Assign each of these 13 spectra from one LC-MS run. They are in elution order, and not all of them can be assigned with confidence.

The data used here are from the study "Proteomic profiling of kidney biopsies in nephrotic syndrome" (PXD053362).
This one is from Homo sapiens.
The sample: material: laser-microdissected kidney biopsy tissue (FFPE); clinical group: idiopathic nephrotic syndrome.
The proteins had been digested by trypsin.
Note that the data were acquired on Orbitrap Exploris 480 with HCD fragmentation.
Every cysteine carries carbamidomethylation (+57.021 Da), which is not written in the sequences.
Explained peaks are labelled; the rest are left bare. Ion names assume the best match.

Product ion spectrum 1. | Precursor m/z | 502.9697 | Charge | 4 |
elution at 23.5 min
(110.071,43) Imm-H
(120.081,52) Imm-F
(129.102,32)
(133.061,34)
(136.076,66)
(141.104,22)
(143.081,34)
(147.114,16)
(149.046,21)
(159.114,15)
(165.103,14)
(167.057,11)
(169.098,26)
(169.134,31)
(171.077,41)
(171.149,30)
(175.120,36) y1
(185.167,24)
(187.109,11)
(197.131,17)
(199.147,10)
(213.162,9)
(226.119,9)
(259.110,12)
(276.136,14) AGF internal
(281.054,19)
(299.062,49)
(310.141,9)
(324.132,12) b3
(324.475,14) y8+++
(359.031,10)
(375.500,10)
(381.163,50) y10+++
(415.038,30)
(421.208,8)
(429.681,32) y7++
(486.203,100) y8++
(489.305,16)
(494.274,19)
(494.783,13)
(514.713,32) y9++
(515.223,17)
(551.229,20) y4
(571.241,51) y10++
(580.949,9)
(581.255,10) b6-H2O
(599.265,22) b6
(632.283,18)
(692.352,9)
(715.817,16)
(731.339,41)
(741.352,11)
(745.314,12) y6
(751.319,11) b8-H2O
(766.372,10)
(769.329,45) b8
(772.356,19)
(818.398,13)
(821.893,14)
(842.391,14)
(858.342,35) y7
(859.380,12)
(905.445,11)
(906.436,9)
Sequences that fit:
1. EGHAGFP(ox)GVP(ox)GP(ox)P(ox)GHSCER (confidence 0.75)

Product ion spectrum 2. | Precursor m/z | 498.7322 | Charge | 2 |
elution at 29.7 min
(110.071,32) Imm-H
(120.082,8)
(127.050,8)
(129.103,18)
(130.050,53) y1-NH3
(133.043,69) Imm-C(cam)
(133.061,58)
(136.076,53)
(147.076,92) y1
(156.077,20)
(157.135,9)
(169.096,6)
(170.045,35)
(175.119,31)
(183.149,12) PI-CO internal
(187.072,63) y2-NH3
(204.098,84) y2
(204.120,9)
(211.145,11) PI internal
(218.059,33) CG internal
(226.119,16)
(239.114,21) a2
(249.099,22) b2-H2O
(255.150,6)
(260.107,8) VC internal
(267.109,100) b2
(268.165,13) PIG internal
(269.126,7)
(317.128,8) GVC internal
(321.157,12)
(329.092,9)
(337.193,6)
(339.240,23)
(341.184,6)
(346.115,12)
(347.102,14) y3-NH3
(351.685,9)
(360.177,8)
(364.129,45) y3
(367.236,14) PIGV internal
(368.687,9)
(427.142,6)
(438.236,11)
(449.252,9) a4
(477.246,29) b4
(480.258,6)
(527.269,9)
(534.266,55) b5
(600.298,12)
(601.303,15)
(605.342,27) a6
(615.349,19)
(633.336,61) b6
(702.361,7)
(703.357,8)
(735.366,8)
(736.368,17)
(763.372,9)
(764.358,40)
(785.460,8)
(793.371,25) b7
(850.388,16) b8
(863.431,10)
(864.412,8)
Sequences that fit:
1. HEPIGVCGQ (confidence 0.99)

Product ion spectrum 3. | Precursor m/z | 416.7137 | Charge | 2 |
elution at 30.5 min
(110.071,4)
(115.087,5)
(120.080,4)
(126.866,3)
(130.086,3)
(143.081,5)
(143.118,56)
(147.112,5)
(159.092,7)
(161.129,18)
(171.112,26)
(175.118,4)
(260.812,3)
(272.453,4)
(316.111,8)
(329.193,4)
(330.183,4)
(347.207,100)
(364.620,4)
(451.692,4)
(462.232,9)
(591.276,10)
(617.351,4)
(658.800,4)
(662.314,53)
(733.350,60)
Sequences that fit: no peptide assigned

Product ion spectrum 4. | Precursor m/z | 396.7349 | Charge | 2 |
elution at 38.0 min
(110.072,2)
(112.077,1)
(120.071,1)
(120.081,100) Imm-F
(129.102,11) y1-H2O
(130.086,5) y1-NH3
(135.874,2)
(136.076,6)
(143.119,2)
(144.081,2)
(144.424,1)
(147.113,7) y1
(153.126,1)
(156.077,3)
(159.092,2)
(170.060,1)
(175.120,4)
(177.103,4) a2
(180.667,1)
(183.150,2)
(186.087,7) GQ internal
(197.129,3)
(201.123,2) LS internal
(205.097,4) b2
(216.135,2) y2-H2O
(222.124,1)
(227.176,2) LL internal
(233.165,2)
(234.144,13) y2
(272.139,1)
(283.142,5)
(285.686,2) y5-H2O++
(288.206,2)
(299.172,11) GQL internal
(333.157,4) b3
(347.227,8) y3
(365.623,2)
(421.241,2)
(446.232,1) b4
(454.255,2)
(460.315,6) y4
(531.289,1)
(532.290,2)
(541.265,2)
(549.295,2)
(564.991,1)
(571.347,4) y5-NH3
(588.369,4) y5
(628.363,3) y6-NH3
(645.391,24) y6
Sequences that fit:
1. FGQLLSK (confidence 0.99)

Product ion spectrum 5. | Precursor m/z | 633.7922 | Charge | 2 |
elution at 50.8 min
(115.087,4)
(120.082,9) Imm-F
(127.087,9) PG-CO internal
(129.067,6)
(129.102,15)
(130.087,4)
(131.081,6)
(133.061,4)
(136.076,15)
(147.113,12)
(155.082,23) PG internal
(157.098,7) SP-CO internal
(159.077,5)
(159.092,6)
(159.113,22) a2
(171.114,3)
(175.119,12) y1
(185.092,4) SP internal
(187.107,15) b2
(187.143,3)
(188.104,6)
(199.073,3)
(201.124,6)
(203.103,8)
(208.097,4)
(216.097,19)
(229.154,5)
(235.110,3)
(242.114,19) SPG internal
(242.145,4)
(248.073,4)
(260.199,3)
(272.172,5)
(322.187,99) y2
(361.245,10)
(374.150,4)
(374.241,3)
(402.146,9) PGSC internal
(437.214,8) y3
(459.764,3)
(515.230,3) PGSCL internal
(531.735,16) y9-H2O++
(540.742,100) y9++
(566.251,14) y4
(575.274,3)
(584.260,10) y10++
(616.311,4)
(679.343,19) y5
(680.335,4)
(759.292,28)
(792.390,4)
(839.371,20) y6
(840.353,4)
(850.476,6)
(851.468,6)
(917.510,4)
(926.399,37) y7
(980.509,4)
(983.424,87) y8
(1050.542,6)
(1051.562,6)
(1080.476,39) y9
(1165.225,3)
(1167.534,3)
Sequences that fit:
1. VSPGSCLEDFR (confidence 0.99)

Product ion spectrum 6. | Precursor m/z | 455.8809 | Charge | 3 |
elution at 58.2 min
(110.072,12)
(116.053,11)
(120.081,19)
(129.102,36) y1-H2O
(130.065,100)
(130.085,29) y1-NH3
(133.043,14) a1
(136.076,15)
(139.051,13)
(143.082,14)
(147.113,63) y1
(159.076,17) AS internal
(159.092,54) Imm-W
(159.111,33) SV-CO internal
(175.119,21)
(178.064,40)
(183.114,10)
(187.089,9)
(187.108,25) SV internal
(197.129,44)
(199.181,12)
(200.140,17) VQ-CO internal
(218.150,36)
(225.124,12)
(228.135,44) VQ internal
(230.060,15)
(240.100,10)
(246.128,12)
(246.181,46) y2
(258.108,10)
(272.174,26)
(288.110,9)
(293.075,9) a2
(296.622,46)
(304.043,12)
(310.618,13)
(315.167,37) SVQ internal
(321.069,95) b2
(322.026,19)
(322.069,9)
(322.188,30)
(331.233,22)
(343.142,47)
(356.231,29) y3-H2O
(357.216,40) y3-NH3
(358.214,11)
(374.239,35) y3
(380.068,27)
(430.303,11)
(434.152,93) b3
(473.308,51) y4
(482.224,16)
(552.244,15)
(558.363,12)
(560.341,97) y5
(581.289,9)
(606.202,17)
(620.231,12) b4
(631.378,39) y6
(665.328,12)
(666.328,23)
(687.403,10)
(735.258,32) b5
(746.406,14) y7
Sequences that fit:
1. CCLWDASVQVK (confidence 0.99)

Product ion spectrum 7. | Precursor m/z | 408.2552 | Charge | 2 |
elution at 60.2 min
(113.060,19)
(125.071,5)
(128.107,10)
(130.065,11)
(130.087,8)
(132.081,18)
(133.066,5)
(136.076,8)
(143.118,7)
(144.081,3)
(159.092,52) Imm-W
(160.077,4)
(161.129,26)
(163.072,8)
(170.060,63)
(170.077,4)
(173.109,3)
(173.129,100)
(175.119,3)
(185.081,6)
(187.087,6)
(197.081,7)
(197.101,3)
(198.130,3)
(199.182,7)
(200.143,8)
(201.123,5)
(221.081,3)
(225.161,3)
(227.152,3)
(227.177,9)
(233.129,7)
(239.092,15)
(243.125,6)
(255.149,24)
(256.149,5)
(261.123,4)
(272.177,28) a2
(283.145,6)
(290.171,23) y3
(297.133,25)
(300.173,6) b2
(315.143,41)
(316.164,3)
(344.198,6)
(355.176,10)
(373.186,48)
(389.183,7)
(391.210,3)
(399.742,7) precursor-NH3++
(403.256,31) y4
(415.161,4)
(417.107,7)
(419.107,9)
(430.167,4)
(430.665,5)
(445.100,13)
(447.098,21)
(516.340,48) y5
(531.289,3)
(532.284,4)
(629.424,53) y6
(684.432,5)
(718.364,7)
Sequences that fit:
1. WLLLTGI (confidence 0.95)

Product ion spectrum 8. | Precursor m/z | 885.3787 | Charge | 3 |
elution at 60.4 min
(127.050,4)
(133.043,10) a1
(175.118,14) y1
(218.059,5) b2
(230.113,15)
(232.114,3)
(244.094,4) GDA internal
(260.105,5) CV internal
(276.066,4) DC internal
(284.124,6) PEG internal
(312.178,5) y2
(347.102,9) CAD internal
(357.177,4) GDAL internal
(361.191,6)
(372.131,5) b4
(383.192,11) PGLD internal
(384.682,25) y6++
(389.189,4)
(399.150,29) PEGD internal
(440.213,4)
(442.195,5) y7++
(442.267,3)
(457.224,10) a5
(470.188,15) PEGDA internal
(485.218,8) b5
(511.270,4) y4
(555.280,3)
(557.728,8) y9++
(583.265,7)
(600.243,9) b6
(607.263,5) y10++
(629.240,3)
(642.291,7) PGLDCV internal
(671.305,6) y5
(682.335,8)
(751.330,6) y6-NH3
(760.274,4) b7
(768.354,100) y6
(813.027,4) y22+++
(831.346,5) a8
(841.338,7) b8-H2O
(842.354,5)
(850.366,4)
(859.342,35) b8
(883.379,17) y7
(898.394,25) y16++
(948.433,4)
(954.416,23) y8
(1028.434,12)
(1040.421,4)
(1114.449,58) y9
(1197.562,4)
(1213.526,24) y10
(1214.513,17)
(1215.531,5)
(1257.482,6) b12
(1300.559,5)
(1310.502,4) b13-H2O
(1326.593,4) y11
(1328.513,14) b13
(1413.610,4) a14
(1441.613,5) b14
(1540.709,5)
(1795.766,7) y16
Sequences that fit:
1. CGPGLDCVPEGDALVCADPCQAHR (confidence 0.99)

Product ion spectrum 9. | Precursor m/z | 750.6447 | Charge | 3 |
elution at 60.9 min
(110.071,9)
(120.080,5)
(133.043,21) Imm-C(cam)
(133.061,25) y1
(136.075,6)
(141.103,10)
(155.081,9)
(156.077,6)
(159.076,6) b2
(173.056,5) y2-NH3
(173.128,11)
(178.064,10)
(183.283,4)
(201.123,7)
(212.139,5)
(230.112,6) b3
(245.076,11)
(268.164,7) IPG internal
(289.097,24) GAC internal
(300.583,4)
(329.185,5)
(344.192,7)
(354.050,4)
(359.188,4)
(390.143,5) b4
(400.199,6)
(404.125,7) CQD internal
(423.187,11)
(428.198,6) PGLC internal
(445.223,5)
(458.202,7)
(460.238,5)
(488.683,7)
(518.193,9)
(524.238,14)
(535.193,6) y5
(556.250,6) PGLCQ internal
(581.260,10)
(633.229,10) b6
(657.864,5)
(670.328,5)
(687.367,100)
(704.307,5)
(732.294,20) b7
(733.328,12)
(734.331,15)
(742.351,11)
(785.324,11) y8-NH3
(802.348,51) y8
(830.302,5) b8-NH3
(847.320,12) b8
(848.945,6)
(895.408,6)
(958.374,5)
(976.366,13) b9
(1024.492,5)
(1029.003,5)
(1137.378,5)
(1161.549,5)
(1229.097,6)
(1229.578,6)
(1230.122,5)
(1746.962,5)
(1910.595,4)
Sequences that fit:
1. TGACQDVDECQAIPGLCQGGN (confidence 0.95)

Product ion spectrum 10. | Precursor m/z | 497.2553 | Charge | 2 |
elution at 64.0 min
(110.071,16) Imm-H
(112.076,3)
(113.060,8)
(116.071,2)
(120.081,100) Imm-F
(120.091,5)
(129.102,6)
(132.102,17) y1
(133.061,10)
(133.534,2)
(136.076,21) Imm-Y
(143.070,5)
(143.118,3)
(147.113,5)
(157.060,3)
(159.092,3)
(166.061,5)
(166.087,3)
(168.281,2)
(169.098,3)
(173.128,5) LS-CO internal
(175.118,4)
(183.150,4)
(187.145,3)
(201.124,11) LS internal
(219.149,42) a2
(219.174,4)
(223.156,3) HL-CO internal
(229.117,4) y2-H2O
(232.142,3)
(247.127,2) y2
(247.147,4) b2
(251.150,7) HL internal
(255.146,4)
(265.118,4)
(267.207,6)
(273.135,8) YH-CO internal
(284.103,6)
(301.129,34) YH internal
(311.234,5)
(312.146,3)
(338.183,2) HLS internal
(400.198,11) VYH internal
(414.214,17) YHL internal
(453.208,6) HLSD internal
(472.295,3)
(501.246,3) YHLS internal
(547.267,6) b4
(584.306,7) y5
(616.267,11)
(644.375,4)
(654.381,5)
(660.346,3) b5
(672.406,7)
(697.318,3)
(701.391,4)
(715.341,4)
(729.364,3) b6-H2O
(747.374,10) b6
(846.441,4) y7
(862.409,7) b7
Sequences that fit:
1. FVYHLSDL (confidence 0.99)

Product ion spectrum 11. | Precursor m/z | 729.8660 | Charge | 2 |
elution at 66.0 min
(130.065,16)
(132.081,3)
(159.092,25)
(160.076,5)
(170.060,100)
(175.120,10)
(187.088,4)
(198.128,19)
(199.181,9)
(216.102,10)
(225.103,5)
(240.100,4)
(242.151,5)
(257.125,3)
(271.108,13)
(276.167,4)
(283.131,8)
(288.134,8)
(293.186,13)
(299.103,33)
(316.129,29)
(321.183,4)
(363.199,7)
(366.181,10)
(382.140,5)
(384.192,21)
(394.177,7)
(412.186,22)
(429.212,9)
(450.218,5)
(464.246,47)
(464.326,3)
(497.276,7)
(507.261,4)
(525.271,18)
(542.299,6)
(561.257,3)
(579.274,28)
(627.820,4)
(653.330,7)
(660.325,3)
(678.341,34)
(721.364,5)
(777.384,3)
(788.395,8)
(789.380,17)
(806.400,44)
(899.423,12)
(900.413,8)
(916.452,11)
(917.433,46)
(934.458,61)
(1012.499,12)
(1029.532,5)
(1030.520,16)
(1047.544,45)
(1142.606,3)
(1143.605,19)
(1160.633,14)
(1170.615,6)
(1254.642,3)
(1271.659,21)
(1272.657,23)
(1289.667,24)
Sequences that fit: unidentified

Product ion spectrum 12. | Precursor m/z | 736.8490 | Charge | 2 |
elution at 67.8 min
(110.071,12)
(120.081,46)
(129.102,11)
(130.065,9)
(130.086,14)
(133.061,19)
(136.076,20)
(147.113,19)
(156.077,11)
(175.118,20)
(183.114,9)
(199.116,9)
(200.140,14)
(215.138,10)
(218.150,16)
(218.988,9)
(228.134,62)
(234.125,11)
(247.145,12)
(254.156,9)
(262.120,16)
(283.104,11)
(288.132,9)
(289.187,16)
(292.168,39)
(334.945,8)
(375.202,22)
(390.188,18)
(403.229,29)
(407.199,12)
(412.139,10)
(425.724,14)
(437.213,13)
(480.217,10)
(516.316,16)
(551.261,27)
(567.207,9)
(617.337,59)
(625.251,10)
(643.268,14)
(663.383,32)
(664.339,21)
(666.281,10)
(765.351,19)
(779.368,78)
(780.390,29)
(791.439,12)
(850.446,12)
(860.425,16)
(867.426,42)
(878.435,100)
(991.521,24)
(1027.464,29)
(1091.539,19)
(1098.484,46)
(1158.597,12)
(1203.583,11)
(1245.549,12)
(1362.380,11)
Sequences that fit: unidentified

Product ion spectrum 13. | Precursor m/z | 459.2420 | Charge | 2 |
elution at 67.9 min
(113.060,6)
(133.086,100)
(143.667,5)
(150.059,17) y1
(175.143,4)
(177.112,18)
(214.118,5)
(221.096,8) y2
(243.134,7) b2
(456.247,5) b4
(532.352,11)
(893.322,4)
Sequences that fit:
1. LEVNLQAM (confidence 0.99)